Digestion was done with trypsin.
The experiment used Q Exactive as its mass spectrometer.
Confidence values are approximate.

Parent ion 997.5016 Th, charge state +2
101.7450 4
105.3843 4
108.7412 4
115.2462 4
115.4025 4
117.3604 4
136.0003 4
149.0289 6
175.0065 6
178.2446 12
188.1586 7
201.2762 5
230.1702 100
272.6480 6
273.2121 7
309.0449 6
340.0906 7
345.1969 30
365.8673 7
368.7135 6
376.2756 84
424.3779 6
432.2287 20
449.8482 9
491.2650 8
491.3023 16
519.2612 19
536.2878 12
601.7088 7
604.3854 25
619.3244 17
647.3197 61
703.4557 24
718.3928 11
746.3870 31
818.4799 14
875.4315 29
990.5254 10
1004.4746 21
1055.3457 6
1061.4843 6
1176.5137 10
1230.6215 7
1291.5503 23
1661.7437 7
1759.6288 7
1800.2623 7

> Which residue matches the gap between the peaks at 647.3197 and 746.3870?
The gap amounts to 99.0673; the matching residue is valine (V) at residue mass 99.0684.

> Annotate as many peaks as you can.
y1 +K[TMT6plex] 376.2756 | y2 +D 491.3023 | y3 +L 604.3854 | y4 +V 703.4557 | y5 +D 818.4799 | y7 +GD 990.5254 | b1 +[TMT6plex]-D 345.1969 | b2 +S 432.2287 | b3 +S 519.2612 | b4 +Q 647.3197 | b5 +V 746.3870 | b6 +E 875.4315 | b7 +E 1004.4746 | b8 +G 1061.4843 | b9 +D 1176.5137 | b10 +D 1291.5503 | a3 491.2650 | a4 619.3244 | a5 718.3928 | cleaved tag 230.1702

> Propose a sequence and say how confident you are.
[TMT6plex]-DSSQVEEGDDVLDK[TMT6plex]
P(correct): 99%
Other possibilities: none found

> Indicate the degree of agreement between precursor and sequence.
The error is -0.3 ppm, given a calculated m/z of 997.5019.

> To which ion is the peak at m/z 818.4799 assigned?
m/z 818.4799 is labelled y5, which refers to the last 5 residues (DVLDK), charge 1+.

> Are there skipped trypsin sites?
None.